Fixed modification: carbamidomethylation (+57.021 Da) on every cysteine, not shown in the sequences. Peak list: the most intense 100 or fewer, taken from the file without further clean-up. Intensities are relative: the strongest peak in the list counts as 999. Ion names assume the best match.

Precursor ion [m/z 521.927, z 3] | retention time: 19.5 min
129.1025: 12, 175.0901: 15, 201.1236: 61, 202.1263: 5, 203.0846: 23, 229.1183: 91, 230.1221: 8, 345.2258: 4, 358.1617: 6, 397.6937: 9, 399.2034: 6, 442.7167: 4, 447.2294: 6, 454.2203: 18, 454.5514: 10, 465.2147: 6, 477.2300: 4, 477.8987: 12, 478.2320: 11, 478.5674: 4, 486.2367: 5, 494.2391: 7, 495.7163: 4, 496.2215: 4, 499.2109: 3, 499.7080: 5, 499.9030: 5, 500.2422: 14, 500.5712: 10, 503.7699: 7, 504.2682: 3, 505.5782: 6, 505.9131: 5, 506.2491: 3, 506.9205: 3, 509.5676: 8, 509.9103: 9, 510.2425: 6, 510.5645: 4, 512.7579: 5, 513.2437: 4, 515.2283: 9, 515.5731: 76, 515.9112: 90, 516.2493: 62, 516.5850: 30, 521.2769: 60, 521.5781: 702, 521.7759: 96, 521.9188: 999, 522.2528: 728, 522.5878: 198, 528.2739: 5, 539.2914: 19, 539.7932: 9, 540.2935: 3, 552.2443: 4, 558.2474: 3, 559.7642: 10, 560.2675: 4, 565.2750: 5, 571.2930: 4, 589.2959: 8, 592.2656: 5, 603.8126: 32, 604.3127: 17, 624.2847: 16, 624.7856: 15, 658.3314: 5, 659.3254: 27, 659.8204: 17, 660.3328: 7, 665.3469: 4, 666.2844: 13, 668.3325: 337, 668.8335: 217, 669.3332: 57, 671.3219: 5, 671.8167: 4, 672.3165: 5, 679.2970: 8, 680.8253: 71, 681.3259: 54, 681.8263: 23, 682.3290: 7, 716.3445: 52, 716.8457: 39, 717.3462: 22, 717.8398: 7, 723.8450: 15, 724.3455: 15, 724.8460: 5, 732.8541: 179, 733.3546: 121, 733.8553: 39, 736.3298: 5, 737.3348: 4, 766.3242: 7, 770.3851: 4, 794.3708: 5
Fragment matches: 668.3325 is y12++, 668.8335 is y12++ isotope, 732.8541 is y13++, 733.3546 is y13++ isotope, 229.1183 is b2, 201.1236 is a2, 669.3332 is y12++ 2nd isotope, 733.8553 is y13++ 2nd isotope, 603.8126 is y11++, 659.3254 is y12-H2O++, 539.2914 is y10++, 604.3127 is y11++ isotope, 724.3455 is y13-NH3++, 723.8450 is y13-H2O++, 666.2844 is y6, 129.1025 is y1-H2O, 539.7932 is y10++ isotope, 397.6937 is y7++, 230.1221 is b2 isotope, 503.7699 is y9++, 447.2294 is y8++, 358.1617 is b3, 465.2147 is y4, 202.1263 is a2 isotope, 794.3708 is y7, 671.3219 is b6, 724.8460 is y13-NH3++ isotope, 552.2443 is y5, 770.3851 is b7, 540.2935 is y10++ 2nd isotope, 558.2474 is b5, 504.2682 is y9++ isotope
Best hit: VEEEALVKNSSACK, 99%
Calculated monoisotopic mass: 1562.7610 Da
Matched intensity: 27%
Precursor neutral mass: 1562.759 Da
Residues the ladder does not order: S11-K14

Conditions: Recorded for this sample: run type: standard. Tandem mass spectra were obtained by HCD. No biological sample was used; the peptides were synthesised.